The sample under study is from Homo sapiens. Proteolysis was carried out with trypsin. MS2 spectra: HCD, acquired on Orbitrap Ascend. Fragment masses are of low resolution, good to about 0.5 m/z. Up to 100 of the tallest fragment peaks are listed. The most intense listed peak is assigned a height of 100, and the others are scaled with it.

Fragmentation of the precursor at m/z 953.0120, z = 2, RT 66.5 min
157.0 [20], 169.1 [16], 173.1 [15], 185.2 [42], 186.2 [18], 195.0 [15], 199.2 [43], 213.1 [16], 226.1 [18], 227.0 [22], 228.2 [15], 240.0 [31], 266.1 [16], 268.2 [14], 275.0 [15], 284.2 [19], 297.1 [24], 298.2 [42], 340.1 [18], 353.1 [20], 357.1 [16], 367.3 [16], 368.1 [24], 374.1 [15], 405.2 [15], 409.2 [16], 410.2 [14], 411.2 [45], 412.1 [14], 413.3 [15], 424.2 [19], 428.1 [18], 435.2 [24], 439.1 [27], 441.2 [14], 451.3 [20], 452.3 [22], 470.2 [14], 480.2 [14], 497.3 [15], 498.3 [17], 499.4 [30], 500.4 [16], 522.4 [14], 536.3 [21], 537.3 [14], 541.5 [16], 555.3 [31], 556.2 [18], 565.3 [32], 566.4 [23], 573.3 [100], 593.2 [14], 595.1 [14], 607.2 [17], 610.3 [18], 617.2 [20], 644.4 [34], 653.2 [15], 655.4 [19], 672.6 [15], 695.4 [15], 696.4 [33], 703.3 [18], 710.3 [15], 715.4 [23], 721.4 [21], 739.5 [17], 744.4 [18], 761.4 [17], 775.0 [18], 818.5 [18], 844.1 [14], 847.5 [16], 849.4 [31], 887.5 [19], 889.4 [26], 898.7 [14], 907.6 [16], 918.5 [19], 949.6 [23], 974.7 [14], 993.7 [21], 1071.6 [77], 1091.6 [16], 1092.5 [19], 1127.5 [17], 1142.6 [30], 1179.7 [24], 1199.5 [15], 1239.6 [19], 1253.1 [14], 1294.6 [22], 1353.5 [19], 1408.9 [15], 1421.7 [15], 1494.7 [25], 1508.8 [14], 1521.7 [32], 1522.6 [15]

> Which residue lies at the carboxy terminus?
Lysine, i.e. K.

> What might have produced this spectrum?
{"LIALSIDSVEDHLAWSK(+8.01)": "very high"}

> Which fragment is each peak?
* 428.1 = y(3)+
* 499.4 = y(4)+
* 993.7 = y(8)+
* 497.3 = y(8)++
* 1092.5 = y(9)+
* 1179.7 = y(10)+
* 1294.6 = y(11)+
* 1494.7 = y(13)+
* 227.0 = b(2)+
* 298.2 = b(3)+
* 411.2 = b(4)+
* 498.3 = b(5)+
* 480.2 = b(5)-H2O+
* 199.2 = a(2)+
* 412.1 = b(4)+ 13C

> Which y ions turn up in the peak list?
y3, y4, y8, y9, y10, y11 and y13.

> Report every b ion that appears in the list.
b2, b3, b4 and b5.

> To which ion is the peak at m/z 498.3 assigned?
It is b(5)+ at m/z 498.3: the first 5 residues (LIALS), charge 1+.